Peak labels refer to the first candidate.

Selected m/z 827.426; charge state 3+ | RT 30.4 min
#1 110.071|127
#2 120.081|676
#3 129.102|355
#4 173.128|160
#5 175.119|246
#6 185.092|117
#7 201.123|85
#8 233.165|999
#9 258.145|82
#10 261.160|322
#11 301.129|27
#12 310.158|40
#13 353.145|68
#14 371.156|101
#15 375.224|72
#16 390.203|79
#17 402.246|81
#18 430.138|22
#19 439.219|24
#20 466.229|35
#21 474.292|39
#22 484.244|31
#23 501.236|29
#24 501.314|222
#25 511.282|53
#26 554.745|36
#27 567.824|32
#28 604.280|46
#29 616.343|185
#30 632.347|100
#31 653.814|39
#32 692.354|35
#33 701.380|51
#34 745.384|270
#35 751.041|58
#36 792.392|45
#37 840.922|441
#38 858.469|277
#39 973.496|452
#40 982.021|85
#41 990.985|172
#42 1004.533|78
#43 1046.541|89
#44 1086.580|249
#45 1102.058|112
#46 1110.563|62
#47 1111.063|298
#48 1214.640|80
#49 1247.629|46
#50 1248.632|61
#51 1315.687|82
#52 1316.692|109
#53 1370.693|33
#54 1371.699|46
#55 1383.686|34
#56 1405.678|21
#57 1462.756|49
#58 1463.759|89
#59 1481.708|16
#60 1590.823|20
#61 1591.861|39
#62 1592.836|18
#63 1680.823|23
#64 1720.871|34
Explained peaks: 120.081 immonium F, 175.119 y1, 233.165 a2, 258.145 internal KE, 261.160 b2, 390.203 b3, 402.246 y3, 501.236 b4-H2O, 501.314 y4, 616.343 y5, 745.384 y6, 858.469 y7, 973.496 y8, 1086.580 y9, 1102.058 y18-NH3^2, 1110.563 y18^2, 1214.640 y10, 1248.632 b10-H2O, 1315.687 y11, 1316.692 y11 13C, 1462.756 y12
Match: FIEENKEKFTQLDLEDVQVR, probability 0.99
Mods: none
Elemental formula: C110H174N28O37
Theoretical neutral mass: 2479.2595 Da
Bonds covered: 13 of 19
Protein: Structural maintenance of chromosomes protein 4 (SMC4, Q9NTJ3)
Residues: 382-401
Taxon: Homo sapiens
Observed mass: 2479.256 Da

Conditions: Sample species: Homo sapiens. Digest: trypsin. Fragmentation: HCD.